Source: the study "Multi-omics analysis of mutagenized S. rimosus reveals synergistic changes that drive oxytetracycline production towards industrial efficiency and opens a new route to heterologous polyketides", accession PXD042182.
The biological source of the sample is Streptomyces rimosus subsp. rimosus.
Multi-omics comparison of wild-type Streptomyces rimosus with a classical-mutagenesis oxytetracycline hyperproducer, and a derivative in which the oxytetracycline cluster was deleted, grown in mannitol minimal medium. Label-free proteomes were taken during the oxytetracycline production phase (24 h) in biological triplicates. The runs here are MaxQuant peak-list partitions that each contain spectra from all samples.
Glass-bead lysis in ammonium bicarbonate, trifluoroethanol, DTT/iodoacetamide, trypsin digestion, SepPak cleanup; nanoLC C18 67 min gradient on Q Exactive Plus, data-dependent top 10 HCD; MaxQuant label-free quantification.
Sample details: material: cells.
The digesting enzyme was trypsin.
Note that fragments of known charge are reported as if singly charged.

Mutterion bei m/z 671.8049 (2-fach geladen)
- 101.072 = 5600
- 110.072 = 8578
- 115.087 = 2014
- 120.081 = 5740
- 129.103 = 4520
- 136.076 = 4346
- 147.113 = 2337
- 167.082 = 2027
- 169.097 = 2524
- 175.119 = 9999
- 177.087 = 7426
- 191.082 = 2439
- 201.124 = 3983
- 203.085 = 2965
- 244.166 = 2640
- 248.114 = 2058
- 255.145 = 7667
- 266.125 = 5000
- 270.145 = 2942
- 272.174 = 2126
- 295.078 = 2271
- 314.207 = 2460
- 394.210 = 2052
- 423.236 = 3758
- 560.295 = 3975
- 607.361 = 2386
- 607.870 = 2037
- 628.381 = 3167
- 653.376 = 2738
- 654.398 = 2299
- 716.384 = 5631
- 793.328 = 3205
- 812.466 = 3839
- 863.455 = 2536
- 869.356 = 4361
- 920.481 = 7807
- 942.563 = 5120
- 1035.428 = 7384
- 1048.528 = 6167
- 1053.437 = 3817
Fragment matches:
y1 +R: 175.12
y3 +TF: 423.24
y4 +H: 560.30
y6 +GV: 716.38
y7 +F: 863.46
y8 +G: 920.48
y9 +Q: 1048.53
b2 +M(+15.99)M(+15.99): 295.08
Q immonium: 101.07
H immonium: 110.07
F immonium: 120.08
Assignment: M(+15.99)M(+15.99)QGFGVHTFR, probability 0.99
Modifications: oxidation on M1 and oxidation on M2; Molecular formula: C58H87N17O16S2; Monoisotopic mass: 1341.5958 Da; Cleavages seen: 7 of 10; Neutral mass: 1341.595 Da; Order not shown by the fragments: G6-V7, T9-F10